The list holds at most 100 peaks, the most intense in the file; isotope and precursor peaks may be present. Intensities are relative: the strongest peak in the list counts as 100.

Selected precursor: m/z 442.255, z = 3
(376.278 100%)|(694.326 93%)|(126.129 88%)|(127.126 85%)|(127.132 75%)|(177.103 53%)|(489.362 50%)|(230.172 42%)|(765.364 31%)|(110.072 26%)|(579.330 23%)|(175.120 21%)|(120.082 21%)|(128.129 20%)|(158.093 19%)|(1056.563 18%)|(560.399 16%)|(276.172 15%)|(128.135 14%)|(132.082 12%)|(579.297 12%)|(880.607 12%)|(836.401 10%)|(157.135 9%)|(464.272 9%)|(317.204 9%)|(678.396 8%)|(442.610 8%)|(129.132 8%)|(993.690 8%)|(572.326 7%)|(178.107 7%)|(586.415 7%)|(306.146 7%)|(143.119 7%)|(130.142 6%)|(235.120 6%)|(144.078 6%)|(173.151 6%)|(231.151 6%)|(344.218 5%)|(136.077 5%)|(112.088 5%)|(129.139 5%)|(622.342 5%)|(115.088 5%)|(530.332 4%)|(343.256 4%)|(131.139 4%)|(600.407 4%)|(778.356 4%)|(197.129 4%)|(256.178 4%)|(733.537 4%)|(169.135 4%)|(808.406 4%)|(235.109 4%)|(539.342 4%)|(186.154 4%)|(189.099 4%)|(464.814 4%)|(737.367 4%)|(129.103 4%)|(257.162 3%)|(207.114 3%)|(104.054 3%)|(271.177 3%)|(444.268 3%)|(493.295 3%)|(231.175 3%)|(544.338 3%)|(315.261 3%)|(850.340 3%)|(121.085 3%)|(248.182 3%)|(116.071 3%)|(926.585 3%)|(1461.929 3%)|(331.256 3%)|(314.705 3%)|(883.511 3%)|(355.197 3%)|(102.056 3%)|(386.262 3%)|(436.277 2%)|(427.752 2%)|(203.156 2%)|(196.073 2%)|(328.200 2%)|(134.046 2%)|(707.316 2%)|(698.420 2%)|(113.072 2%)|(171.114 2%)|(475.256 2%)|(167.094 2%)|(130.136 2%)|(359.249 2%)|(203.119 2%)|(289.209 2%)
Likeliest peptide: (tmt)-SFDDAALK(tmt)
How sure: 99%
PTMs: a TMT 6/10/11-plex tag on the N-terminus and a TMT 6/10/11-plex tag on K8 | Matched intensity: 61% | Bond coverage: 7 of 7 | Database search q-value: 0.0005 | Source protein: Large ribosomal subunit protein uL1 (rplA, Q0K603) | Location: 179-186
Identified fragments:
- immonium F, 120.082
- immonium F 13C, 121.085
- reporter ion, 126.129
- reporter ion, 127.126
- reporter ion, 127.132
- reporter ion, 128.129
- reporter ion, 128.135
- reporter ion, 129.132
- reporter ion, 129.139
- reporter ion, 130.136
- reporter ion, 130.142
- reporter ion, 131.139
- whole tag, 230.172
- whole tag 13C, 231.175
- a1, 289.209
- b1, 317.204
- y1-NH3, 359.249
- y1, 376.278
- a2, 436.277
- b2, 464.272
- y2, 489.362
- y3, 560.399
- b3, 579.297
- b4, 694.326
- a5, 737.367
- b5, 765.364
- a6, 808.406
- b6, 836.401

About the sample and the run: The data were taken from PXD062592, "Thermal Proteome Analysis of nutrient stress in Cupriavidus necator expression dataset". The biological material was derived from Cupriavidus necator H16. Conditions of this sample: strain: H16; material: cells. Digestion of the proteins employed trypsin. Acquired on Q Exactive. Multiply charged fragments may be listed at their singly charged m/z, since the data were charge-deconvoluted.